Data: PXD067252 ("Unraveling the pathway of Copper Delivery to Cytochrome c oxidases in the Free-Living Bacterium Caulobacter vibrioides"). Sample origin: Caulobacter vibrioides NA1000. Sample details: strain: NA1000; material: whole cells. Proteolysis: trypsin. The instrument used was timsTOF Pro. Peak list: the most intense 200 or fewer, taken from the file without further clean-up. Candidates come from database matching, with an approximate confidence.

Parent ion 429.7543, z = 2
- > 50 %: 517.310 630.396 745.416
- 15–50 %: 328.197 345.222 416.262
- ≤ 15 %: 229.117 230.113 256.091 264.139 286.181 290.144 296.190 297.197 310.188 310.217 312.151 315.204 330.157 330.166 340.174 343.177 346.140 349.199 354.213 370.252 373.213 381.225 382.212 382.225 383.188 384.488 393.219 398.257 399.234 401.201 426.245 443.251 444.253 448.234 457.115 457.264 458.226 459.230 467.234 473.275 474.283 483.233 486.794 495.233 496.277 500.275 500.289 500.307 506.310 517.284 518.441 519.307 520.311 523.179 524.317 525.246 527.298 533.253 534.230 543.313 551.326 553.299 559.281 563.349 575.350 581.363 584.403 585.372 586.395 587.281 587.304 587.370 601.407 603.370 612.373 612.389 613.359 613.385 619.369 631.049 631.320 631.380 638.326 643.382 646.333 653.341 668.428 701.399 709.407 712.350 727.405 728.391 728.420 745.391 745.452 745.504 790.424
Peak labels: 345.222 = y3 +GLR, 416.262 = y4 +A, 517.310 = y5 +T, 630.396 = y6 +I, 745.416 = y7 +D, 373.213 = y7^2+, 229.117 = b2 +LD, 443.251 = b4 +IT, 328.197 = y3-NH3, 399.234 = y4-NH3, 500.289 = y5-NH3, 612.389 = y6-H2O, 613.359 = y6-NH3, 727.405 = y7-H2O, 728.391 = y7-NH3, 496.277 = b5-H2O, 553.299 = b6-H2O, 230.113 = internal-TAG, 330.166 = internal-DIT, 401.201 = internal-DITA, 444.253 = b4 M+1
Peptide call: LDITAGLR (prob. 99%)
Modifications: none
Error: -3.5 ppm
Cleavages seen: 5 of 7
Protein: Ferrichrome-iron receptor (CCNA_01856, A0A0H3C999)
Organism: Caulobacter vibrioides
Residues whose order the peaks leave open: G6-R8